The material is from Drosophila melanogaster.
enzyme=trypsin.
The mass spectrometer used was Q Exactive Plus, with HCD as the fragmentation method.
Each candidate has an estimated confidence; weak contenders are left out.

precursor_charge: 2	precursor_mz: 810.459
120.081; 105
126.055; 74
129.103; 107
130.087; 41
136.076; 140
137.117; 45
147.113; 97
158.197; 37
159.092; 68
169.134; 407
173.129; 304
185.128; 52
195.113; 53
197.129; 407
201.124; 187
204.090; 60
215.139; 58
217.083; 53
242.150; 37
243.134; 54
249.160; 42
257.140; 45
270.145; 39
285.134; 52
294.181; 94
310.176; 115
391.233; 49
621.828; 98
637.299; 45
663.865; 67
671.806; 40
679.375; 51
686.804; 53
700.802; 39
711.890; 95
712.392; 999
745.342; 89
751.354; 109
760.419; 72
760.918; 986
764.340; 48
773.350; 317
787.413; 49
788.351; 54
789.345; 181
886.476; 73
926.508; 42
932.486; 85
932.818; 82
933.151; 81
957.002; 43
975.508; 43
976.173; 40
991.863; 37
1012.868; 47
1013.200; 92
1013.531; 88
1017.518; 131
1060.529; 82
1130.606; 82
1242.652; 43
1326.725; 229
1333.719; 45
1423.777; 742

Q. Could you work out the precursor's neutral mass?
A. 1618.903 Da. Working: subtract the proton mass 1.00728 from the m/z, then multiply by 2.

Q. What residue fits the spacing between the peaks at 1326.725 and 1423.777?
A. Gap of 97.052 observed, consistent with residue mass 97.053 for proline (P).

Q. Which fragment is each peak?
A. 120.08 [immonium F], 169.13 [a2], 185.13 [y1], 195.11 [internal PP], 197.13 [b2], 294.18 [b3], 391.23 [b4], 663.87 [y11++], 712.39 [y12++], 760.92 [y13++], 787.41 [y6], 886.48 [y7], 1017.52 [y8], 1130.61 [y9], 1326.73 [y11], 1423.78 [y12]

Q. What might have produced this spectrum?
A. VPPPVIMVQNVNFR(+10.01) (prob. 0.90)

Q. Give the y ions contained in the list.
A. y1, y6, y7, y8, y9, y11, y12 and y13.

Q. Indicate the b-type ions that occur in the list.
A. b2, b3 and b4.

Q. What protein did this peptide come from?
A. ATP-binding cassette sub-family F member 2 (Dmel\CG9281, Q9VXR5), residues 381 to 394 (not unique: other genes encoding it, 1).